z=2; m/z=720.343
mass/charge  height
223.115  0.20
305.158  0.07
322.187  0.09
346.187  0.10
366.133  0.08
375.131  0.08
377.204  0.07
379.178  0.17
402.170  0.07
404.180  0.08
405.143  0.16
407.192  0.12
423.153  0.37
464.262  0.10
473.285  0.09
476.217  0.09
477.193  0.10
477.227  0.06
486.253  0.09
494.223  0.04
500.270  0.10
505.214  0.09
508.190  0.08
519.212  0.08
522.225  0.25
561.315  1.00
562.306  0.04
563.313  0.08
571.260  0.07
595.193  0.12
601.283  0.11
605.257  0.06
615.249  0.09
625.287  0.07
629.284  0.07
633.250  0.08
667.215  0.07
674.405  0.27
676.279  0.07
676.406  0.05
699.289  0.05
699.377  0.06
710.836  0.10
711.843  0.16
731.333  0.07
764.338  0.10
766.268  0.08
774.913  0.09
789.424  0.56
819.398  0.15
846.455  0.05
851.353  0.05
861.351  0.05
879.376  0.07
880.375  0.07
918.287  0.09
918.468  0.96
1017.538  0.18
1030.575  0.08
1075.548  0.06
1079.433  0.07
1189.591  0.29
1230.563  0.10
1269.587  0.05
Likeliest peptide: SYDGVEDIPAAFR - 0.99
Monoisotopic mass: 1438.6729 Da
Share of listed intensity explained: 56%
Bond coverage: 9 of 12
Protein match: Mitochondrial import inner membrane translocase subunit TIM50 (CHLRE_12g505950v5, A0A2K3D2X2)
Position in protein: 346-358
Order taken from the database: S1-Y2, F12-R13
Ions assigned:
m/z 322.187: y2
m/z 464.262: y4
m/z 561.315: y5
m/z 674.405: y6
m/z 789.424: y7
m/z 918.468: y8
m/z 1017.538: y9
m/z 1189.591: y11
m/z 366.133: b3
m/z 423.153: b4
m/z 522.225: b5
m/z 879.376: b8
m/z 305.158: y2-NH3
m/z 500.270: y9-H2O²⁺
m/z 405.143: b4-H2O
m/z 633.250: b6-H2O
m/z 861.351: b8-H2O
m/z 494.223: a5
m/z 711.843: precursor-NH3²⁺

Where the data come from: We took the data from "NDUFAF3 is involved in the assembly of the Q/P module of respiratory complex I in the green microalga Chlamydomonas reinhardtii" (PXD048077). The biological source of the sample is Chlamydomonas reinhardtii. The sample: material: purified mitochondria; extract: immunoprecipitation eluate. For digestion, trypsin was used. The mass spectrometer used for acquisition was Q Exactive.